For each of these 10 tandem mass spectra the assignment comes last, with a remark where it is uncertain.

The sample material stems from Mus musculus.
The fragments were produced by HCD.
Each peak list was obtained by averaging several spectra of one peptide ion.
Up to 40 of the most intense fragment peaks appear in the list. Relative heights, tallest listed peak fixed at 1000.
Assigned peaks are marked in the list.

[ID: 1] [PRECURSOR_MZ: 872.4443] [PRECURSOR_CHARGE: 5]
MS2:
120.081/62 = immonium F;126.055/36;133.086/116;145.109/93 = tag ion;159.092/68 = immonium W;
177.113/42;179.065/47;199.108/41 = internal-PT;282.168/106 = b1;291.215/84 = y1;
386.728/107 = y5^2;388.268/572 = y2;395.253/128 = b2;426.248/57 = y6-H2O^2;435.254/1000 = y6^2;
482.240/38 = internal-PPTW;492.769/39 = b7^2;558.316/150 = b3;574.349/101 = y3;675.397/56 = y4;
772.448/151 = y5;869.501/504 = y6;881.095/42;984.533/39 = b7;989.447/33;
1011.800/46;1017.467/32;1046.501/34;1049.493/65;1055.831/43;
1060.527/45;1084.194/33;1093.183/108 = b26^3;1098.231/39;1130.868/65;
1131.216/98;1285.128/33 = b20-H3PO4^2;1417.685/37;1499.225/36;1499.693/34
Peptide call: [+144.1021]-HIYPTVEFLGPC[+57.0215]EQEERRNS[+79.9663]APESILLVPPTWPK[+144.1021]
ID confidence: 0.55
Alternatives: [+144.1021]-HIYPTVEFLGPC[+57.0215]EQEERRNSAPES[+79.9663]ILLVPPTWPK[+144.1021] - 0.25; [+144.1021]-HIYPT[+79.9663]VEFLGPC[+57.0215]EQEERRNSAPESILLVPPTWPK[+144.1021] - 0.05
The site of the modification is ambiguous.

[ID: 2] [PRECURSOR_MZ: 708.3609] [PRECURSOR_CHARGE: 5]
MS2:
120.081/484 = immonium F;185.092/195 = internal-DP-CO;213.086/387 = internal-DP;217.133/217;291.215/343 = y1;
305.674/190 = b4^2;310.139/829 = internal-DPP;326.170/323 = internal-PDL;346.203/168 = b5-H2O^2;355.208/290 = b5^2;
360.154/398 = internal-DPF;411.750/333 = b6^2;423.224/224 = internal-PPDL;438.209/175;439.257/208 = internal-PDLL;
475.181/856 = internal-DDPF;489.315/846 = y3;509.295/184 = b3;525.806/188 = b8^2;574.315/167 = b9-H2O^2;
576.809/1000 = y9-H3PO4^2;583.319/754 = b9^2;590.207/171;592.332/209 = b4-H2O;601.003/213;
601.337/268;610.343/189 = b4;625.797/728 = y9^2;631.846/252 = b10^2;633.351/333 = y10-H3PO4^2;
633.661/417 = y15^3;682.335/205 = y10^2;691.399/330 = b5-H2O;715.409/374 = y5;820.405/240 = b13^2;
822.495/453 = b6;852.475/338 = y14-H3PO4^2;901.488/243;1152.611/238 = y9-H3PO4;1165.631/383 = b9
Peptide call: [+144.1021]-INHTVILDDPFDDPPDLLIPDRS[+79.9663]PEPTK[+144.1021]
ID confidence: 0.99
Mods: an iTRAQ 4-plex tag on the N-terminus, phosphorylation on S23 and an iTRAQ 4-plex tag on K28
Bond coverage: 13 of 27

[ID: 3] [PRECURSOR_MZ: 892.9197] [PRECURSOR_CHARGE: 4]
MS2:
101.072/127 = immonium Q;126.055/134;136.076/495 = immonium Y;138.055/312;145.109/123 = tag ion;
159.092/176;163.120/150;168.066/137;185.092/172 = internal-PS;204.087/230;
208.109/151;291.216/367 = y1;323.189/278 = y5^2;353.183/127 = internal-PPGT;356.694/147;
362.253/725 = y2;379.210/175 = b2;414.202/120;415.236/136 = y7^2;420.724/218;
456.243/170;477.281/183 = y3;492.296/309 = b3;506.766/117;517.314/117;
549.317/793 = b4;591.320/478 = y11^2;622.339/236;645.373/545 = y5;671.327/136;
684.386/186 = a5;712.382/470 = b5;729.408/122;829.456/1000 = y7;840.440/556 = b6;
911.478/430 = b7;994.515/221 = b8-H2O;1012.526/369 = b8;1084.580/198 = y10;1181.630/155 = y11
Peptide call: [+144.1021]-AYLGYQATPSGSSGSLSTSSSSS[+79.9663]PPGTPSPADAK[+144.1021]
ID confidence: 0.15
Alternatives: [+144.1021]-AYLGYQATPS[+79.9663]GSSGSLSTSSSSSPPGTPSPADAK[+144.1021] - 0.10; [+144.1021]-AYLGYQATPSGS[+79.9663]SGSLSTSSSSSPPGTPSPADAK[+144.1021] - 0.10; [+144.1021]-AYLGYQATPSGSS[+79.9663]GSLSTSSSSSPPGTPSPADAK[+144.1021] - 0.10
The site of the modification is ambiguous.

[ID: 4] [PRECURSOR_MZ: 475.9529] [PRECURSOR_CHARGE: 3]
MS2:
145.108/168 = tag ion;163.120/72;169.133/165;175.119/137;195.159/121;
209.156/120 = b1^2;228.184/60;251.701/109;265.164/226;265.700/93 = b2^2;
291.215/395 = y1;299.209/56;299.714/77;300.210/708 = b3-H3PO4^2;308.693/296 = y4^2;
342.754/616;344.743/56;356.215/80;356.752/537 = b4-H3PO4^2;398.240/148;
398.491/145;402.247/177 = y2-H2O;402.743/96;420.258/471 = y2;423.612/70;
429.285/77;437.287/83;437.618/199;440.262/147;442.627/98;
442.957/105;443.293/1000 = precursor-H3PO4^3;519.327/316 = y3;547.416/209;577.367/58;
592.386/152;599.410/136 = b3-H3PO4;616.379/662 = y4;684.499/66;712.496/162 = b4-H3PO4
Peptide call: [+144.1021]-K[+144.1021]LS[+79.9663]LPVEK[+144.1021]
ID confidence: 0.99
Mods: an iTRAQ 4-plex tag on the N-terminus, an iTRAQ 4-plex tag on K1, phosphorylation on S3 and an iTRAQ 4-plex tag on K8
Bond coverage: 6 of 7

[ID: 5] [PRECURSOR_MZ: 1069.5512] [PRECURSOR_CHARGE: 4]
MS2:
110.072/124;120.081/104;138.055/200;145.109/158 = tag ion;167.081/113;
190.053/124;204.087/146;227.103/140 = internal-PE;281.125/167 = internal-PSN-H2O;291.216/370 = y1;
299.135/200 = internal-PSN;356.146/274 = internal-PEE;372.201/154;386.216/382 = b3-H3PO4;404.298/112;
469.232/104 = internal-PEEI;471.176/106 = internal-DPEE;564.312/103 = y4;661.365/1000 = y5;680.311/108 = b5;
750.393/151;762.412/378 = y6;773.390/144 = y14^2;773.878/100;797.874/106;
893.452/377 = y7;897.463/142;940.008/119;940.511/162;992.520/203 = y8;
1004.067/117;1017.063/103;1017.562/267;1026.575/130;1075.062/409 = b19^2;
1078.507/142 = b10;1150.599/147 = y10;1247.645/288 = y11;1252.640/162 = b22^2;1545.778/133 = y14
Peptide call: [+144.1021]-ATS[+79.9663]PVANGGVLAAVSK[+144.1021]ELDPEEILPSNPSAVMTPGSEK[+144.1021]
ID confidence: 0.80
Alternatives: [+144.1021]-AT[+79.9663]SPVANGGVLAAVSK[+144.1021]ELDPEEILPSNPSAVMTPGSEK[+144.1021] - 0.10
The site of the modification is ambiguous.

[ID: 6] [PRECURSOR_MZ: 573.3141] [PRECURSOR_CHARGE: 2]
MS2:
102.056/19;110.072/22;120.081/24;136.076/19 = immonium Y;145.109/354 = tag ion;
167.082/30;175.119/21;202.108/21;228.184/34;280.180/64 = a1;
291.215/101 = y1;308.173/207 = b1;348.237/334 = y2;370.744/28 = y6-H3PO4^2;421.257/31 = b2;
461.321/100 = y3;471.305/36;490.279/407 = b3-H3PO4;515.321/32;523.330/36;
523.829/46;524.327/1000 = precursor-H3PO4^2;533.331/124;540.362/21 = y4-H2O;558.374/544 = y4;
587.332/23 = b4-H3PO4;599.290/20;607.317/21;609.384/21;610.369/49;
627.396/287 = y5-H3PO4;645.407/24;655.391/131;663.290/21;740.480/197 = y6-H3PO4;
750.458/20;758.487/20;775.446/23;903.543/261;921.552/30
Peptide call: [+144.1021]-YLS[+79.9663]PIGK[+144.1021]
ID confidence: 0.99
Mods: an iTRAQ 4-plex tag on the N-terminus, phosphorylation on S3 and an iTRAQ 4-plex tag on K7
Bond coverage: 6 of 6

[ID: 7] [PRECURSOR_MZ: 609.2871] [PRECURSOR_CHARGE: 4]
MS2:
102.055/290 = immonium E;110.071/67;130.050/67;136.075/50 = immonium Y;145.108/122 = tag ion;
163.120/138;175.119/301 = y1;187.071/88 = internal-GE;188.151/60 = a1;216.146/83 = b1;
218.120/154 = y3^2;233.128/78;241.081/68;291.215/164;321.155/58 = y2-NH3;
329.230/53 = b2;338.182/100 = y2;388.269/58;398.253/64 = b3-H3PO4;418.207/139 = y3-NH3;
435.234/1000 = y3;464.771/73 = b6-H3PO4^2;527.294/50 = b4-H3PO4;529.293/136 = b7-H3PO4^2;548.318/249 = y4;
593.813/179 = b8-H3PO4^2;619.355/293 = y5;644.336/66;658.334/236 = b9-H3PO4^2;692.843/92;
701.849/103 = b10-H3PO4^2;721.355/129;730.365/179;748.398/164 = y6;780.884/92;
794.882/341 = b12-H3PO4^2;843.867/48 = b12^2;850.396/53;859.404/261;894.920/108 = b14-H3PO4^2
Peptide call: [+144.1021]-ALS[+79.9663]EEK[+144.1021]EEESGEEALPYR
ID confidence: 0.99
Mods: an iTRAQ 4-plex tag on the N-terminus, phosphorylation on S3 and an iTRAQ 4-plex tag on K6
Bond coverage: 8 of 17

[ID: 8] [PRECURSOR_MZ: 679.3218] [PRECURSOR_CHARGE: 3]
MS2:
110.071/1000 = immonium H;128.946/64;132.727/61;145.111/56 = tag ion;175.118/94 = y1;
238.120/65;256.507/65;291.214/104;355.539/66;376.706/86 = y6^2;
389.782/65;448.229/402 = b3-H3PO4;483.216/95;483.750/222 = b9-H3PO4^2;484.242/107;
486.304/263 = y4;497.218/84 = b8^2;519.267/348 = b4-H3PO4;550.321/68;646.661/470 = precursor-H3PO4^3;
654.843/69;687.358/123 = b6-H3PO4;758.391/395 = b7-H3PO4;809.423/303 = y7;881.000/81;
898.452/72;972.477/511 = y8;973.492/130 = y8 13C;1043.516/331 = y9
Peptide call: [+144.1021]-SFS[+79.9663]APAAHAYGHETPLR
ID confidence: 0.65
Alternatives: [+144.1021]-S[+79.9663]FSAPAAHAYGHETPLR - 0.30
The site of the modification is ambiguous.

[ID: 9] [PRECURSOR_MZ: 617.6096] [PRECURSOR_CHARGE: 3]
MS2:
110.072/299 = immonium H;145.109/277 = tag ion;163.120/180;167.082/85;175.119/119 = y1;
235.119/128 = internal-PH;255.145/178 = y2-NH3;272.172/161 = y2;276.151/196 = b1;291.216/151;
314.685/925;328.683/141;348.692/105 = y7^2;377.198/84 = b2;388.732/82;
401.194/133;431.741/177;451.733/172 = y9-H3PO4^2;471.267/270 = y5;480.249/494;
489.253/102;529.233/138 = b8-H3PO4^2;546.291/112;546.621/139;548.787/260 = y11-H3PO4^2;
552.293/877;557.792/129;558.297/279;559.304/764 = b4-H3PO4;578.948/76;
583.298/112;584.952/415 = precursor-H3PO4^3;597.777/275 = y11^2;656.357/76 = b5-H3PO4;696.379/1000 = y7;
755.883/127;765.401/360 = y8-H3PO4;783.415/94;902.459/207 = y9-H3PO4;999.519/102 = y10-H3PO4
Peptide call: [+144.1021]-MTLS[+79.9663]PPHS[+79.9663]PQGAAPR
ID confidence: 0.99
Mods: an iTRAQ 4-plex tag on the N-terminus, phosphorylation on S4 and phosphorylation on S8
Bond coverage: 7 of 14

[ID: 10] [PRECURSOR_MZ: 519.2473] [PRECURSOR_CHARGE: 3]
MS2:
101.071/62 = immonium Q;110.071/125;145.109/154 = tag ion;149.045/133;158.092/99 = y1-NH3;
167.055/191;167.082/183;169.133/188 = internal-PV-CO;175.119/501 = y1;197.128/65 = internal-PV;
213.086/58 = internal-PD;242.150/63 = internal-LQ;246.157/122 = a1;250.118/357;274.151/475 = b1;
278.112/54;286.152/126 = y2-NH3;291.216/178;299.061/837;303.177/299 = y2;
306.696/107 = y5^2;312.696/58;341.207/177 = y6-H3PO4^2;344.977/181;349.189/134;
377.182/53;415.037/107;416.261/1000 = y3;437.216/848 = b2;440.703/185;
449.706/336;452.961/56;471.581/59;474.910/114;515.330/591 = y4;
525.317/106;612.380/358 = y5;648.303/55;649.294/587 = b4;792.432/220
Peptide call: [+144.1021]-EYPDQS[+79.9663]PVLQR
ID confidence: 0.99
Mods: an iTRAQ 4-plex tag on the N-terminus and phosphorylation on S6
Bond coverage: 8 of 10